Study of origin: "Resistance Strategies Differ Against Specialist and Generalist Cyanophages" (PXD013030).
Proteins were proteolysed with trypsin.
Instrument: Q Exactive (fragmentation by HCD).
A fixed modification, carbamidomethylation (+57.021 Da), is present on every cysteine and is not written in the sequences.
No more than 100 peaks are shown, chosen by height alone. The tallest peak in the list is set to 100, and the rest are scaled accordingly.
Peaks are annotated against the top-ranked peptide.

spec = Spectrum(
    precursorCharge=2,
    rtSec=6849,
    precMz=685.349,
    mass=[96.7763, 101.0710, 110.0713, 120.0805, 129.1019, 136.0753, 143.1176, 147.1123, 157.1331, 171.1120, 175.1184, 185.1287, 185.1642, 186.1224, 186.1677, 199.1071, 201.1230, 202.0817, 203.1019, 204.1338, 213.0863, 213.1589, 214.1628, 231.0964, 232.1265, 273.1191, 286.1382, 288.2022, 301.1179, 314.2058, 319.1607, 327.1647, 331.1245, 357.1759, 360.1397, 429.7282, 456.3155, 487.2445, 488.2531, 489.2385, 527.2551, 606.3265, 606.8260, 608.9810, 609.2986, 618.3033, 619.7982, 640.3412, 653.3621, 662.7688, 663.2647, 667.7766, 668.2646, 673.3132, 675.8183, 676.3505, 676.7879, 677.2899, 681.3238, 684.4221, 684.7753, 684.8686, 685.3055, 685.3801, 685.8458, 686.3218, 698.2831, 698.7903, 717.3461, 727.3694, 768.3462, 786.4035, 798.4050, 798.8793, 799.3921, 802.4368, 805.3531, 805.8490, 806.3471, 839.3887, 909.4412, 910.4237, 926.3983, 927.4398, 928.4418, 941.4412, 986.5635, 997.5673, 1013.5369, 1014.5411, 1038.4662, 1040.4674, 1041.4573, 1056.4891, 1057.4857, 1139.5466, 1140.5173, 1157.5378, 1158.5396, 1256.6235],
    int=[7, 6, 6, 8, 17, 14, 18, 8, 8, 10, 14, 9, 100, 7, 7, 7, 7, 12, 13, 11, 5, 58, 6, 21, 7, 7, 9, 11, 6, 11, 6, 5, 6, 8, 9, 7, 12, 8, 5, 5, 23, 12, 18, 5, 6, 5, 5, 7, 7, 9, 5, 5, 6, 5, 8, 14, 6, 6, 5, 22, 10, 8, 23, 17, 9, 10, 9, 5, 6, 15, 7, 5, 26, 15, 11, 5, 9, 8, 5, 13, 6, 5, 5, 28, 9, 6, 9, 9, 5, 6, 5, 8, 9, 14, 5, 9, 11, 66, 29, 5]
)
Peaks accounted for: 232.1265 y2 +NV; 319.1607 y3 +S; 527.2551 y5 +HA; 640.3412 y6 +L; 727.3694 y7 +S; 798.4050 y8 +A; 927.4398 y9 +E; 1056.4891 y10 +E; 1157.5378 y11 +T; 213.1589 b2 +IV; 314.2058 b3 +T; 909.4412 y9-H2O; 910.4237 y9-NH3; 1140.5173 y11-NH3; 619.7982 y12-H2O²⁺; 185.1642 a2; 676.3505 p-H2O²⁺; 201.1230 internal-VT; 202.0817 internal-SN; 203.1019 internal-TE-CO; 213.0863 internal-TE-H2O; 231.0964 internal-TE; 273.1191 internal-ASN; 360.1397 internal-TEE; 110.0713 immonium H; 186.1677 a2 iso1; 214.1628 b2 iso1; 928.4418 y9 iso1; 1057.4857 y10 iso1; 1158.5396 y11 iso1
ID: IVTEEASLHASNV
Reliability: confident, 99%
Modified residues: none; Chemical formula: C58H96N16O22; Intensity explained: 47%; Backbone bonds with an ion: 9 of 12; Precursor neutral mass: 1368.683 Da; Termini: one end was not made by the enzyme